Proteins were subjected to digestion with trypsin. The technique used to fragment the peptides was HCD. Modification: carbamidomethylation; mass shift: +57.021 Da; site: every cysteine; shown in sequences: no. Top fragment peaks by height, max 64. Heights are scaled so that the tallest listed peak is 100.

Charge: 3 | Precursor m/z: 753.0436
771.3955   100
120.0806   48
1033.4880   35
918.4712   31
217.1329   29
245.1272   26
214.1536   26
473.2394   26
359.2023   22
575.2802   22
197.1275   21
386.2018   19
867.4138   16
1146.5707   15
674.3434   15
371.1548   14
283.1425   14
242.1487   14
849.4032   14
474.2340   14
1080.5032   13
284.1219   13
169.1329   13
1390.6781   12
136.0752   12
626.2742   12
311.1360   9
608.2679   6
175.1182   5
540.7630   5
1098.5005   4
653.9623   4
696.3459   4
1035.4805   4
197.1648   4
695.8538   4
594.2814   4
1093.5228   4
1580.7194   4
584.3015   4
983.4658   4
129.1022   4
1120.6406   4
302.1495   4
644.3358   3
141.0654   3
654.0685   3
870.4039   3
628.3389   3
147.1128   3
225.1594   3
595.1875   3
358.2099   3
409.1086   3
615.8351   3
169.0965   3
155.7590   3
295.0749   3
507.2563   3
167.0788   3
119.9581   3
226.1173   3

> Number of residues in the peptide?
Residues: 21.

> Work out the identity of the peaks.
175.1182,y_1+ +R
359.2023,y_3+ +SP
474.2340,y_4+ +D
575.2802,y_5+ +T
674.3434,y_6+ +V
771.3955,y_7+ +P
386.2018,y_7++
918.4712,y_8+ +F
1033.4880,y_9+ +D
1146.5707,y_10+ +L
1390.6781,y_12+ +PF
695.8538,y_12++
242.1487,b_2+ +QL
867.4138,b_9+
507.2563,b_5-H2O+
594.2814,b_6-H2O+
849.4032,b_9-H2O+
1093.5228,b_11-H2O+
214.1536,a_2+
169.0965,int. PA
169.1329,int. PV-CO
197.1275,int. PV
217.1329,int. PF-CO
245.1272,int. PF
284.1219,int. PAD
358.2099,int. PFL
371.1548,int. PADS
473.2394,int. PFLD
120.0806,imm F

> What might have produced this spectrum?
QLPADSPGTPFLDFPVTDSPR
Match probability: 0.99

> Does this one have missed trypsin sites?
Zero missed sites.

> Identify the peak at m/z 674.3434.
The ion y_6+ gives the peak at m/z 674.3434; it corresponds to the last 6 residues (VTDSPR), charge 1+.